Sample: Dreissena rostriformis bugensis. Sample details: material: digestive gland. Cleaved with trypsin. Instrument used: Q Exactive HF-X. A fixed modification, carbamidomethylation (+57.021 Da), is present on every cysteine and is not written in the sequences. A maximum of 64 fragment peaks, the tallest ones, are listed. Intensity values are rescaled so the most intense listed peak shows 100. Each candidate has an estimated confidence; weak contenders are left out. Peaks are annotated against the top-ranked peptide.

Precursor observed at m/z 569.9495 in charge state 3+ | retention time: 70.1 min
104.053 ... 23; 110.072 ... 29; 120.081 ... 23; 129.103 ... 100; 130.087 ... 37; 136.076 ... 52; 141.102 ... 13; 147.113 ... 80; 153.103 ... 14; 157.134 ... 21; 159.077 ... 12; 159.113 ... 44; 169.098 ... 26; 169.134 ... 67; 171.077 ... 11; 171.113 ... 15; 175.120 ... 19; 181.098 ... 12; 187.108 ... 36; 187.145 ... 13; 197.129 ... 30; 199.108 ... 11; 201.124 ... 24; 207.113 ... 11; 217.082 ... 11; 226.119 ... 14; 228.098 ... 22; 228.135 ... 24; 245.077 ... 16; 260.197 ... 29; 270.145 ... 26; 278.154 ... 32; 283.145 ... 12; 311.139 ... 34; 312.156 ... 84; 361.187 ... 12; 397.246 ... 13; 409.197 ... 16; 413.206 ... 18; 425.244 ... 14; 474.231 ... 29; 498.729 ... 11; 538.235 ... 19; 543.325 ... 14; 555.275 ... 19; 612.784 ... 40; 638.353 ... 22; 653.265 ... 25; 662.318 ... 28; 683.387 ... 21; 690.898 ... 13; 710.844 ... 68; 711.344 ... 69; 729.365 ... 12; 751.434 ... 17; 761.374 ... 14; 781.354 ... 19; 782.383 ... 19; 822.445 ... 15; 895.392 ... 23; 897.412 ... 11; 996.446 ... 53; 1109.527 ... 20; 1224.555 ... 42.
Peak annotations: 147.11 = y_1, 278.15 = y_2, 409.20 = y_3, 538.24 = y_4, 653.27 = y_5, 781.35 = y_6, 895.39 = y_7, 996.45 = y_8, 498.73 = y_8^2, 1109.53 = y_9, 555.28 = y_9^2, 1224.56 = y_10, 612.78 = y_10^2, 662.32 = y_11^2, 710.84 = y_12^2, 474.23 = y_12^3, 761.37 = y_13^2, 187.11 = b_2, 129.10 = y_1-H2O, 130.09 = y_1-NH3, 169.10 = b_2-H2O, 270.15 = b_3-H2O, 159.11 = a_2, 169.13 = PV-CO internal, 171.11 = TP-CO internal, 181.10 = TP-H2O internal, 197.13 = PV internal, 199.11 = TP internal, 217.08 = DE-CO internal, 245.08 = DE internal, 312.16 = PVD internal, 413.21 = TPVD internal, 104.05 = imm M, 711.34 = y_12^2+i
Rank 1: VSTPVDITNKDEMMK
Chance of being right: 0.99
Mods: none
Formula: C71H122N18O26S2
Precursor error: +2.8 ppm
Neutral mass: 1706.827 Da